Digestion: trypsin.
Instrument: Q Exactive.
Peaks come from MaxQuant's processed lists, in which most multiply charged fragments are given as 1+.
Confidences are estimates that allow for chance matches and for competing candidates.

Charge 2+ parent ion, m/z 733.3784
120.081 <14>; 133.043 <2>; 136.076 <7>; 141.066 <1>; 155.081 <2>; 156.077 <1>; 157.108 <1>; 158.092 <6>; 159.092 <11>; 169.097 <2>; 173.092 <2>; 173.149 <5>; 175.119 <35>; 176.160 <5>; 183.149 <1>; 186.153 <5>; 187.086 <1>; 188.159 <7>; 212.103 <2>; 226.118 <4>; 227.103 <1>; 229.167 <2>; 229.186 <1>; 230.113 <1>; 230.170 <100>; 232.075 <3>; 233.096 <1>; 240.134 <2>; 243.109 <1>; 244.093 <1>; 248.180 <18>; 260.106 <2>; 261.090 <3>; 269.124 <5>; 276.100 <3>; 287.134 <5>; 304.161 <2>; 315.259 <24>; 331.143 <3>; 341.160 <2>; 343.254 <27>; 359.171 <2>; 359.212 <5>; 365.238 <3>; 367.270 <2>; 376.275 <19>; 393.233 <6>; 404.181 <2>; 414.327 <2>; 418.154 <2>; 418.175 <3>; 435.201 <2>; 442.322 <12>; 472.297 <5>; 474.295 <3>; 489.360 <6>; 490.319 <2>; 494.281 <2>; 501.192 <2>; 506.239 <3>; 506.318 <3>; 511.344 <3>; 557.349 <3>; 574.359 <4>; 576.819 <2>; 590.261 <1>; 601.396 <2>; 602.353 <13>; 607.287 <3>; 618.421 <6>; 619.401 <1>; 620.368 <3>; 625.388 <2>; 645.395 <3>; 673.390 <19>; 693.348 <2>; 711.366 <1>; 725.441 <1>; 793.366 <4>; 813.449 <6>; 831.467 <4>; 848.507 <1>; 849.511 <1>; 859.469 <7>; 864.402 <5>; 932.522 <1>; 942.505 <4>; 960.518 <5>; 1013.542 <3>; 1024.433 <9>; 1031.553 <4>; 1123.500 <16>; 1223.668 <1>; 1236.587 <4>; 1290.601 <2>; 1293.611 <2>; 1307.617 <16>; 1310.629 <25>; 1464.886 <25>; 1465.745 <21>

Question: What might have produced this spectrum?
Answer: [TMT6plex]-IVC[Carbamidomethyl]AWTAMER [0.99]

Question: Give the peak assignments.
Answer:
mz,ion
133.043,C(cam) immonium
157.108,y1-H2O+
158.092,y1-NH3+
159.092,W immonium
175.119,y1+
230.170,whole tag
287.134,y2-NH3+
304.161,y2+
315.259,a1+
331.143,int VC[Carbamidomethyl]A
341.160,int AWT-H2O
343.254,b1+
359.171,int AWT
414.327,a2+
418.154,int C[Carbamidomethyl]AW
418.175,y3-NH3+
435.201,y3+
442.322,b2+
506.239,y4+
574.359,a3+
590.261,y5-NH3+
602.353,b3+
607.287,y5+
645.395,a4+
673.390,b4+
793.366,y6+
859.469,b5+
864.402,y7+
932.522,a6+
942.505,b6-H2O+
960.518,b6+
1013.542,b7-H2O+
1024.433,y8+
1031.553,b7+
1123.500,y9+
1465.745,precursor+

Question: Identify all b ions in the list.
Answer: b1, b2, b3, b4, b5, b6 and b7.

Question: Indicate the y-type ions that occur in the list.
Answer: y1, y2, y3, y4, y5, y6, y7, y8 and y9.